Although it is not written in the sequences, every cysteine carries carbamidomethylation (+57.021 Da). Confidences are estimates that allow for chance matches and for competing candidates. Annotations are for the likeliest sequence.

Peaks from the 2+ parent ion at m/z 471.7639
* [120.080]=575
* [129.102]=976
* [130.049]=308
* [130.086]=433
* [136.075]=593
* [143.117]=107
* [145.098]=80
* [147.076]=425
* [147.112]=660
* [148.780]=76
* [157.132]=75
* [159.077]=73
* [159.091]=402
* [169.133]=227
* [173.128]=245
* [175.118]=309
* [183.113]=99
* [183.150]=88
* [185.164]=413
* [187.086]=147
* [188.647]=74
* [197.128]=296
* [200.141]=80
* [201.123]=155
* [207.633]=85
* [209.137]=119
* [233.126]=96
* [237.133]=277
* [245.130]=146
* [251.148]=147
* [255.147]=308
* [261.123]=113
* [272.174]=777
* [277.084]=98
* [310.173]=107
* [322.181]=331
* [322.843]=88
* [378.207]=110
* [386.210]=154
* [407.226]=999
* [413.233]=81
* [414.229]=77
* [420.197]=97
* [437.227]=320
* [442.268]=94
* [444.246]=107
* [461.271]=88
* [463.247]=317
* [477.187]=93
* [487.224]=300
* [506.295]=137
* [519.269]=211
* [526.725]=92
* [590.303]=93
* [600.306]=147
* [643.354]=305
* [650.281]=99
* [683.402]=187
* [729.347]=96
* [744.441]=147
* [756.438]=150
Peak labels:
y1-H2O 129.10
y1-NH3 130.09
imm. Y 136.08
y1 147.11
imm. W 159.09
a2 272.17
y2 310.17
y5(2+) 322.18
y3 407.23
b3 437.23
prec-NH3(2+) 463.25
y4 506.30
y5 643.35
y6 756.44
Candidates: {"WIHVPYK": 0.99}
Modifications: none; Precursor mass error: +1.0 ppm; Bond coverage: 6 of 6; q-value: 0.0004; Protein match: CRAL-TRIO domain-containing protein (C11H1.9, Q5WRP2); Position in protein: 213-219; Taxon: Caenorhabditis elegans

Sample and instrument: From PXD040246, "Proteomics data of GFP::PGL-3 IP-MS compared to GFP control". Source organism: Caenorhabditis elegans. Sample conditions: material: embryos; treatment: heat stress (26 °C); extract: GFP-Trap immunoprecipitation. Digested with trypsin. Acquired on Orbitrap Exploris 480 with HCD.